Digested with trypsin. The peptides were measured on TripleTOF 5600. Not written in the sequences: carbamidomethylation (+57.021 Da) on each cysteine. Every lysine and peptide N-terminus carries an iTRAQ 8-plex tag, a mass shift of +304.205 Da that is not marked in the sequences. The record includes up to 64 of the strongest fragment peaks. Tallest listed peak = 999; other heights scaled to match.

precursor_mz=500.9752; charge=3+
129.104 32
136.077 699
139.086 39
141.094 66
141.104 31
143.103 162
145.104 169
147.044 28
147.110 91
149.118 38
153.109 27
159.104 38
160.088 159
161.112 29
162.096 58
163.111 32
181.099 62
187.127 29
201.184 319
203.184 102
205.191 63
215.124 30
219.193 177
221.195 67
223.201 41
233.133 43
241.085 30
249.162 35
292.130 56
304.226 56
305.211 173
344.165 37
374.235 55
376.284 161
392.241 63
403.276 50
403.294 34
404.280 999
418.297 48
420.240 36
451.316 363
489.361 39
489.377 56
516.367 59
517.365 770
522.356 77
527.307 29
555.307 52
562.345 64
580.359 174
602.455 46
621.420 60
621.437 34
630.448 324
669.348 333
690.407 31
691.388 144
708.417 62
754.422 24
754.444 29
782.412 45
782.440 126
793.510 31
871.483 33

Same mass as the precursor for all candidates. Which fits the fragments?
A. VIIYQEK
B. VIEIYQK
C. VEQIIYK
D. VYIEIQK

Option A. Tally of matched b and y ions: 8 for A, 3 for B, 2 for C and 2 for D.

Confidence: secure, 99%
Ion assignments: y(1) 451.32, y(2) 580.36, y(3) 708.42, y(4) 871.48, b(1) 404.28, b(2) 517.37, b(3) 630.45, b(4) 793.51, y(2)-H2O 562.35, y(3)-H2O 690.41, y(3)-NH3 691.39, a(1) 376.28, a(3) 602.46, internal YQ 292.13, immonium Y 136.08, intact tag 305.21